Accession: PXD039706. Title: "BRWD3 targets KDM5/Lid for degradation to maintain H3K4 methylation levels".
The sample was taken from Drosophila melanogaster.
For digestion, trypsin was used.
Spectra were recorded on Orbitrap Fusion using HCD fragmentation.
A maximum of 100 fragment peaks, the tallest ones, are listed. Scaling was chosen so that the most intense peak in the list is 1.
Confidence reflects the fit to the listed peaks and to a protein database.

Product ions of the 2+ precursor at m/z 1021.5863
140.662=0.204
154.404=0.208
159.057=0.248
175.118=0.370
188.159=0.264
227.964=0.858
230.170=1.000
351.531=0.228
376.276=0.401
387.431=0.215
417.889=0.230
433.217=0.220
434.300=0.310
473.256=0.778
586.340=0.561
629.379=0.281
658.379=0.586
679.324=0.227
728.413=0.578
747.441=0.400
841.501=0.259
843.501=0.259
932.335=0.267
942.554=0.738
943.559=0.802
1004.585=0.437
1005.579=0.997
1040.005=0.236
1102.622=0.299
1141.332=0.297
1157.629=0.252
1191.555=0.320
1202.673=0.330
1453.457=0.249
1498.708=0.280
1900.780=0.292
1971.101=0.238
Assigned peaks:
230.170,cleaved tag
376.276,y(1)+
473.256,b(2)+
586.340,b(3)+
658.379,y(5)-NH3+
728.413,b(5)+
841.501,b(6)+
942.554,b(7)+
943.559,b(7)+ isotope
Best match: (tmt)-NELAALTGTPVAGGQGK(tmt)
Assignment confidence: 90%
Modifications: a TMT 6/10/11-plex tag on the N-terminus and a TMT 6/10/11-plex tag on K17; Measured neutral mass: 2041.158 Da; Order taken from the database: N1-E2, G8-G16